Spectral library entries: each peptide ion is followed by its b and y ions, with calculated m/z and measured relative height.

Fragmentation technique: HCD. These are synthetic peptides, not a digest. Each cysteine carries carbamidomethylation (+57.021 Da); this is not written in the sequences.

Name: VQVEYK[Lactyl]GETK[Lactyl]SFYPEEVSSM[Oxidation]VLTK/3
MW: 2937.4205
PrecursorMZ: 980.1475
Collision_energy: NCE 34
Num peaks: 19
147.1128 221 y1
228.1343 559 b2
248.1605 169 y2
327.2027 129 b3
361.2445 164 y3
456.2453 102 b4
618.3130 293 y11^2
619.3086 109 b5
694.3804 79 y6
781.4124 246 y7
819.4247 281 b6
876.4462 113 b7
880.4808 163 y8
1005.4888 150 b8
1009.5234 157 y9
1106.5364 103 b9
1138.5660 192 y10
1235.6188 999 y11
1398.6821 176 y12

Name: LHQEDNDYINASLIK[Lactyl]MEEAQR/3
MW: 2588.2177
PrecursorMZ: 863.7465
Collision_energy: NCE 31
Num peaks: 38
175.1190 999 y1
251.1503 74 b2
252.1323 51 y4^2
303.1775 30 y2
312.1428 16 b5^2
374.2146 208 y3
379.2088 13 b3
382.1738 42 y6^2
426.6778 5 b7^2
503.2572 142 y4
508.2094 63 b8^2
508.2514 43 b4
538.7739 8 y8^2
564.7515 102 b9^2
595.3159 60 y9^2
621.7729 15 b10^2
632.2998 253 y5
657.2914 134 b11^2
737.3213 38 b6
763.3403 398 y6
852.3483 167 b7
869.4456 20 y14^2
963.4564 389 y7
979.4698 16 b16^2
1015.4116 361 b8
1043.9911 37 b17^2
1076.5405 180 y8
1108.5125 10 b18^2
1128.4956 169 b9
1189.6245 194 y9
1238.5741 62 y20^2
1276.6566 57 y10
1347.6937 26 y11
1400.6077 11 b12
1461.7366 18 y12
1513.6918 35 b13
1574.8207 19 y13
1626.7759 13 b14

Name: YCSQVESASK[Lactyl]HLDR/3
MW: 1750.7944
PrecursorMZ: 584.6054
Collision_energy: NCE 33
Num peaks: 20
175.1190 999 y1
270.6481 95 y4^2
290.1459 186 y2
370.7061 134 y5^2
403.2299 259 y3
414.2221 52 y6^2
449.7407 72 y7^2
493.2567 255 y8^2
540.2889 483 y4
557.7780 177 y9^2
606.7637 70 b10^2
607.3122 255 y10^2
671.3415 41 y11^2
714.8575 264 y12^2
740.4050 389 y5
827.4370 526 y6
898.4741 323 y7
985.5061 704 y8
1114.5487 772 y9
1213.6172 440 y10

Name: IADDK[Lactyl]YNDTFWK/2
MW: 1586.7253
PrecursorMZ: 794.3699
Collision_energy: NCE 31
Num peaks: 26
147.1128 703 y1
185.1284 991 b2
300.1554 315 b3
333.1921 990 y2
415.1823 184 b4
480.2605 284 y3
554.7433 4 b9^2
581.3082 533 y4
587.2824 190 y8^2
615.2985 119 b5
644.7958 14 y9^2
696.3351 308 y5
702.3093 24 y10^2
737.8279 76 y11^2
778.3618 104 b6
810.3781 819 y6
892.4047 26 b7
973.4414 999 y7
1007.4316 16 b8
1108.4794 6 b9
1173.5575 288 y8
1255.5477 20 b10
1288.5845 233 y9
1403.6113 494 y10
1441.6271 13 b11
1474.6486 225 y11

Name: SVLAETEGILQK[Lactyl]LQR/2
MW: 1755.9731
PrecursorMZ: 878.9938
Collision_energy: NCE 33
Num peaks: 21
175.1190 222 y1
187.1077 450 b2
300.1918 436 b3
303.1775 141 y2
371.2289 149 b4
416.2616 214 y3
500.2715 58 b5
601.3192 28 b6
616.3777 274 y4
730.3618 17 b7
744.4363 444 y5
787.3832 52 b8
857.5203 824 y6
900.4673 28 b9
970.6044 187 y7
1027.6259 999 y8
1156.6685 484 y9
1257.7162 817 y10
1386.7587 458 y11
1457.7958 402 y12
1570.8799 81 y13

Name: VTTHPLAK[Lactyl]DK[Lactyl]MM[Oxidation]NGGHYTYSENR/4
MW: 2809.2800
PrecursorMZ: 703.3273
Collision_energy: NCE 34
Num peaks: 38
175.1190 328 y1
201.1234 190 b2
289.1619 525 y2
325.1870 32 b6^2
385.1774 60 y6^2
418.2045 116 y3
439.2299 485 b4
456.2393 32 b11^3
505.2365 486 y4
535.2385 138 y8^2
536.2827 70 b5
563.7493 73 y9^2
592.2599 146 y10^2
618.3351 80 b10^2
649.2814 385 y11^2
649.3668 250 b6
668.2998 434 y5
720.4039 447 b7
722.7991 537 y12^2
769.3475 948 y6
769.3575 948 b19^3
788.3194 452 y13^2
791.3597 78 y19^3
837.0460 47 y20^3
888.3774 132 y14^2
920.5200 220 b8
932.4108 999 y7
945.8909 136 y15^2
1035.5469 437 b9
1045.9490 44 y16^2
1069.4697 254 y8
1126.4912 183 y9
1183.5127 290 y10
1186.5359 123 y19^2
1235.6631 187 b10
1297.5557 224 y11
1366.7035 31 b11
1444.5909 89 y12

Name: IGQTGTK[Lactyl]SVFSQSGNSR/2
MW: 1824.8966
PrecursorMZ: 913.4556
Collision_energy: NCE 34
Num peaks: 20
171.1128 53 b2
175.1190 178 y1
262.1510 61 y2
299.1714 114 b3
376.1939 24 y3
400.2191 41 b4
433.2154 128 y4
457.2405 17 b5
520.2474 220 y5
648.3060 121 y6
735.3380 446 y7
758.4043 21 b7
845.4363 64 b8
882.4064 769 y8
981.4749 352 y9
1068.5068 999 y10
1268.6229 412 y11
1369.6707 214 y12
1426.6921 466 y13
1527.7397 238 y14

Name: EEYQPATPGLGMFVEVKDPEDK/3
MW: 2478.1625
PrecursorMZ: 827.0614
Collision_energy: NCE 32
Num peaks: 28
147.1128 232 y1
259.0925 569 b2
262.1397 371 y2
391.1823 32 y3
422.1558 134 b3
488.2351 999 y4
550.2144 85 b4
603.2620 262 y5
668.8263 19 y11^2
718.3043 7 b6
731.3570 173 y6
782.3898 97 y14^2
819.3519 44 b7
830.4254 97 y7
830.9162 998 y15^2
881.4400 204 y16^2
959.4680 173 y8
965.4850 482 y18^2
973.4261 16 b9
1029.5143 22 y19^2
1058.5364 109 y9
1205.6049 111 y10
1393.6667 185 y12
1520.7090 7 b14
1563.7723 53 y14
1660.8251 51 y15
1761.8728 11 y16
1929.9626 8 y18

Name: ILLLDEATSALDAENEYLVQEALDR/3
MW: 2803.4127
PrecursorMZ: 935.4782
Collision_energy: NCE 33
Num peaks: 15
175.1190 999 y1
227.1754 544 b2
290.1459 146 y2
340.2595 256 b3
403.2299 149 y3
453.3435 97 b4
474.2671 482 y4
603.3097 269 y5
731.3682 519 y6
768.4502 155 b7
830.4366 934 y7
943.5208 711 y8
1106.5841 690 y9
1235.6266 194 y10
1349.6696 243 y11

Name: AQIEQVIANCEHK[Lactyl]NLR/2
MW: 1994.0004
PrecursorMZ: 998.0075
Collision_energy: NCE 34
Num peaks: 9
175.1190 999 y1
200.1030 726 b2
313.1870 370 b3
402.2459 143 y3
442.2296 340 b4
602.3621 162 y4
669.3566 184 b6
739.4210 206 y5
910.9516 161 b15^2

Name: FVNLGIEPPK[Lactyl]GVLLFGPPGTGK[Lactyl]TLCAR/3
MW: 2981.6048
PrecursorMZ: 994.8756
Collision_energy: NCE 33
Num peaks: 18
175.1190 76 y1
246.1561 44 y2
247.1441 73 b2
361.1870 184 b3
474.2711 57 b4
531.2925 67 b5
643.8297 999 y12^2
644.3766 63 b6
773.4192 112 b7
877.4560 26 y7
1035.5251 63 y9
1053.5853 13 b20^2
1167.6409 58 b10
1224.6624 86 b11
1255.1777 16 y23^2
1286.6521 704 y12
1323.7307 90 b12
1436.8148 38 b13

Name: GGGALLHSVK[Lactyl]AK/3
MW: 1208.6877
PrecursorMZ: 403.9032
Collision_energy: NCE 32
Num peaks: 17
115.0502 225 b2
147.1128 962 y1
172.0717 84 b3
218.1499 999 y2
243.1088 10 b4
259.1708 27 y4^2
371.2163 210 y6^2
418.2660 89 y3
427.7584 203 y7^2
484.3004 181 y8^2
517.3344 32 y4
519.8190 100 y9^2
548.3297 397 y10^2
576.8404 25 y11^2
604.3665 87 y5
741.4254 124 y6
854.5094 61 y7

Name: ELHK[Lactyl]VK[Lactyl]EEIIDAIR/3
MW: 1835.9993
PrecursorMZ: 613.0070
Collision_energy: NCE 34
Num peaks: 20
175.1190 656 y1
243.1339 61 b2
288.2030 90 y2
294.1792 33 y5^2
359.2401 513 y3
380.1928 102 b3
440.2504 52 b6^2
474.2671 625 y4
504.7717 54 b7^2
569.2930 33 b8^2
580.3090 373 b4
587.3511 999 y5
679.3774 293 b5
700.4352 422 y6
829.4778 283 y7
879.4935 173 b6
958.5204 169 y8
1008.5360 179 b7
1137.5786 189 b8
1250.6627 40 b9

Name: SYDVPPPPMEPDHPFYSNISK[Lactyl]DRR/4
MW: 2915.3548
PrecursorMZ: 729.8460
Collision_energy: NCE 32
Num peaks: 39
166.1137 138 y2^2
175.1190 80 y1
223.6271 6 y3^2
251.1026 347 b2
331.2201 146 y2
366.1296 999 b3
367.2012 1 y5^2
446.2470 23 y3
465.1980 92 b4
480.7647 6 y7^2
485.5844 77 y11^3
524.2807 22 y8^2
531.2707 71 y12^3
562.2507 47 b5
569.6130 6 y13^3
601.9639 5 y14^3
605.8124 54 y9^2
644.9781 7 y15^3
679.3466 34 y10^2
688.6583 17 y16^3
721.0092 88 y17^3
727.8730 173 y11^2
753.3602 698 y18^3
756.3563 4 b7
785.7111 338 y19^3
796.4024 298 y12^2
818.0620 360 y20^3
853.4091 1 b8
853.9159 23 y13^2
902.4423 145 y14^2
966.9636 56 y15^2
1032.4838 101 y16^2
1047.5542 5 y8
1081.0103 217 y17^2
1129.5366 254 y18^2
1178.0630 33 y19^2
1210.5449 4 b11
1226.5894 14 y20^2
1591.7976 11 y12